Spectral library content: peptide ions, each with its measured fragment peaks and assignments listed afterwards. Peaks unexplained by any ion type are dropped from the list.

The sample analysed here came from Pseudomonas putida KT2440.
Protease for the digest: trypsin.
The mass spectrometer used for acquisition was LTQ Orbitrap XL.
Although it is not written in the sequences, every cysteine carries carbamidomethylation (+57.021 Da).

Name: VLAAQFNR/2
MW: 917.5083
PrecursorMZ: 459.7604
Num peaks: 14
72.081 70 V immonium
84.045 5 Q-NH3 immonium
86.097 70 L/I immonium
101.071 5 Q immonium
120.081 2 F immonium
175.119 20 y1
185.164 100 a2
213.159 46 b2
284.197 7 b3
436.228 9 y3
564.289 13 y4
635.322 26 y5
706.359 100 y6
819.443 10 y7
Posterior probability: 99%